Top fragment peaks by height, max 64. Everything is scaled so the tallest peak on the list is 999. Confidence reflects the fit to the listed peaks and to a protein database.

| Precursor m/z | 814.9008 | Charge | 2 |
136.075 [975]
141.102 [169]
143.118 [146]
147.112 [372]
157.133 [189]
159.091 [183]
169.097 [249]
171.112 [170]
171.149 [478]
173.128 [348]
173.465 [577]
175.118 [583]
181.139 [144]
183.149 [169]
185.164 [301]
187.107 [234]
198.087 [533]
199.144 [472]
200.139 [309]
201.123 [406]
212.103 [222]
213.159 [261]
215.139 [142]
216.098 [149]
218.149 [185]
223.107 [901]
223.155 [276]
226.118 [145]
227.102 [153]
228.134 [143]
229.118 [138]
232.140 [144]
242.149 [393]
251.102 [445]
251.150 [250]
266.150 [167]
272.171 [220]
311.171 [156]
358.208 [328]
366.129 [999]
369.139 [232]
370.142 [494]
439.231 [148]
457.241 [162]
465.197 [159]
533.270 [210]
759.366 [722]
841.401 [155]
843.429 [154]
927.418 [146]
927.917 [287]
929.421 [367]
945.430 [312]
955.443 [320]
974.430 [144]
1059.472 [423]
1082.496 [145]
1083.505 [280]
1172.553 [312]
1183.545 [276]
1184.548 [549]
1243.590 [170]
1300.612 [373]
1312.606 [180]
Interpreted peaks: {"y1 +K": 147.112, "y2 +A": 218.149, "y4 +WE": 533.270, "y6 +PE": 759.366, "y8 +GE": 945.430, "y9 +N": 1059.472, "y10 +L": 1172.553, "y11 +A": 1243.590, "y12 +G": 1300.612, "b3 +GSA": 216.098, "b6 +LGA": 457.241, "y2-H2O": 200.139, "y2-NH3": 201.123, "y8-H2O": 927.418, "b3-H2O": 198.087, "b4-H2O": 311.171, "b6-H2O": 439.231, "ALG internal": 242.149, "W immonium": 159.091}
Putative IDs: {"GSALGALNGEPEWEAK": 0.99}
Monoisotopic mass: 1627.7842 Da
Error: +1.7 ppm
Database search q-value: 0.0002
Precursor neutral mass: 1627.787 Da
Order taken from the database: G1-A3, G9-E10, P11-E12, W13-E14

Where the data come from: Digest: trypsin. Acquired on Orbitrap Fusion with HCD.